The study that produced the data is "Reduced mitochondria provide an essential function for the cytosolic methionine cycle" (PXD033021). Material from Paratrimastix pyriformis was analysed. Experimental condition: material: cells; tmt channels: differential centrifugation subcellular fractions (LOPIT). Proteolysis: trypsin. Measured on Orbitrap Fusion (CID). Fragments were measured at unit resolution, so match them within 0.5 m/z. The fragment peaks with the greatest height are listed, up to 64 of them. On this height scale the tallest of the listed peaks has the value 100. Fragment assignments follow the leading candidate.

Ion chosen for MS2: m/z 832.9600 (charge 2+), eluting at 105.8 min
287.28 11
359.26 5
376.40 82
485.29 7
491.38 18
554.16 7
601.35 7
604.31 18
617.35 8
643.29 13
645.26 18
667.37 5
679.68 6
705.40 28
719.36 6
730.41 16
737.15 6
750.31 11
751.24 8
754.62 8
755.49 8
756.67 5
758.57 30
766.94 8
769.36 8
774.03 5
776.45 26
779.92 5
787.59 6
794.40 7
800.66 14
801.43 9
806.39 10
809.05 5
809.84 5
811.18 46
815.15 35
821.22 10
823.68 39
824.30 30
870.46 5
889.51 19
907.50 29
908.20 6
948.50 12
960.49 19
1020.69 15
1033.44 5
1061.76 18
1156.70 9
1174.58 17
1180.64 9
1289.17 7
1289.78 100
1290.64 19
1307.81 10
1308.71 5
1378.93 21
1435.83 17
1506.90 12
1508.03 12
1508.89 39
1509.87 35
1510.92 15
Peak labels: 1289.78 b(10)+, 376.40 y(1)+, 823.68 parent-H2O++, 758.57 b(5)+, 907.50 y(6)+, 705.40 y(4)+, 776.45 y(5)+, 1378.93 y(10)+, 1290.64 b(10)+ iso1, 960.49 b(7)+, 889.51 b(6)+, 1061.76 b(8)+, 491.38 y(2)+, 645.26 b(4)+, 604.31 y(3)+, 1174.58 b(9)+, 1020.69 y(7)+, 287.28 b(1)+, 1156.70 b(9)-H2O+, 1180.64 y(8)+, 617.35 a(4)+, 485.29 b(3)+, 359.26 y(1)-NH3+
Ranking:
* (+229.16)-GPTC(+57.02)LMATIDK(+229.16) | very strong
Modifications: a TMT 6/10/11-plex tag on the N-terminus, carbamidomethylation on C4 and a TMT 6/10/11-plex tag on K11
Error: +0.7 ppm
Explained intensity: 54%
Backbone bonds with an ion: 9 of 10
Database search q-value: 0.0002
Protein: Serine/threonine-protein kinase 4 (PAPYR_4409, A0ABQ8UKB5)
Protein positions: 278-288
Measured neutral mass: 1663.905 Da